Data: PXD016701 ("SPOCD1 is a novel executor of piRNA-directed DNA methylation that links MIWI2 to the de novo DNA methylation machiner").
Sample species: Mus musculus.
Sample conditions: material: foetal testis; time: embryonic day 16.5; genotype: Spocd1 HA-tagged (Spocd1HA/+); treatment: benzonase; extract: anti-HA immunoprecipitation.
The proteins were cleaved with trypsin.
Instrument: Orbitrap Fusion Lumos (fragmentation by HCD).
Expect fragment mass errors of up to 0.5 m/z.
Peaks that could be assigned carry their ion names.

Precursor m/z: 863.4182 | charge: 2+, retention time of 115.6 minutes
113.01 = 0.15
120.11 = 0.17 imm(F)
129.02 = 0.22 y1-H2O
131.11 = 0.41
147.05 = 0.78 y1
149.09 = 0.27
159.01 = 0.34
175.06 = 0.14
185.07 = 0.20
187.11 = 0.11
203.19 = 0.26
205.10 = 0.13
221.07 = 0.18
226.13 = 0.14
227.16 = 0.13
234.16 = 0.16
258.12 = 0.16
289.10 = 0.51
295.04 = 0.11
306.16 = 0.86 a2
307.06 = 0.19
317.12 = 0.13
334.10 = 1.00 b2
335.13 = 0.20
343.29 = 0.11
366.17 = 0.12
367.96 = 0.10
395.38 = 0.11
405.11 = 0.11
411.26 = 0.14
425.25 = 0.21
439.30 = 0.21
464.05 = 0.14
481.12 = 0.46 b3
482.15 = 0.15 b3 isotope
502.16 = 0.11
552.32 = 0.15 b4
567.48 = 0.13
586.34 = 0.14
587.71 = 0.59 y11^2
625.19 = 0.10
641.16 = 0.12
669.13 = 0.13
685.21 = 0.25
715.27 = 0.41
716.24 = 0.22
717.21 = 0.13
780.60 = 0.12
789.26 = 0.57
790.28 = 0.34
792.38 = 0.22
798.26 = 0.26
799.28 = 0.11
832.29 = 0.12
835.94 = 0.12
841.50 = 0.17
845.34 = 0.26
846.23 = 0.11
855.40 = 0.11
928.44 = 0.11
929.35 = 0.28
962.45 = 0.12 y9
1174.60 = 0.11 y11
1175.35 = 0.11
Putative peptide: WFFAPDGSQEALMVK
How sure: strong
PTMs: none | Elemental formula: C81H116N18O22S | Calculated mass: 1724.8232 Da | Mass error: -0.8 ppm | Bonds covered: 5 of 14 | Species: Mus musculus | Observed mass: 1724.822 Da | Stretches of unproven order: W1-F2, P5-D6, G7-V14